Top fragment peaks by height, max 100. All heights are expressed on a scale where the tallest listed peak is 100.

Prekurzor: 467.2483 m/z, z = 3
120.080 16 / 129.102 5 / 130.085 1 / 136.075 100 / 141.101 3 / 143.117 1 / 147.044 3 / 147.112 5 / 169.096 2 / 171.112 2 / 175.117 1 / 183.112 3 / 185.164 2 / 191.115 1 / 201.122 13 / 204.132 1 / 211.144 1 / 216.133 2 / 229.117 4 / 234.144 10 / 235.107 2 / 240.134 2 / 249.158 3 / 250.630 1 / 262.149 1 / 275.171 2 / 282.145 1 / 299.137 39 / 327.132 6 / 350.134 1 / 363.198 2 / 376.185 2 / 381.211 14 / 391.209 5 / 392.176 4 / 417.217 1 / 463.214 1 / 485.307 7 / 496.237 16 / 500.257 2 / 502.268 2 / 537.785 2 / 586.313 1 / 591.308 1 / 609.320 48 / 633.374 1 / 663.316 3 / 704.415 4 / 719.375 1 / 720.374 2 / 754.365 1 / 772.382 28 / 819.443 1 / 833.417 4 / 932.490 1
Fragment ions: 175.117 = y1 +R, 262.149 = y2 +S, 363.198 = y3 +T, 500.257 = y4 +H, 250.630 = y4^2, 663.316 = y5 +Y, 833.417 = y7 +GL, 417.217 = y7^2, 932.490 = y8 +V, 502.268 = y9^2 +A, 537.785 = y10^2 +A, 586.313 = y11^2 +P, 391.209 = y11^3, 229.117 = b2 +DL, 201.122 = a2, 240.134 = PAA internal, 136.075 = imm(Y)
Interpretation: DLPAAVGLYHTSR
Reliability: near certain
Formula: C62H98N18O19; Calculated mass: 1398.7256 Da; Share of listed intensity explained: 37%; From protein: Protein timeless homolog (tim-1, G5EDN3); Organism: Caenorhabditis elegans; Precursor neutral mass: 1398.723 Da; Order taken from the database: D1-L2, G7-L8

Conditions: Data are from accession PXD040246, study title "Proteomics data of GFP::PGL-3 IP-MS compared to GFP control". The sample was sourced from Caenorhabditis elegans. Experimental condition: material: embryos; treatment: heat stress (26 °C); extract: GFP-Trap immunoprecipitation. Digestion: trypsin. Instrument = Orbitrap Exploris 480; fragmentation = HCD.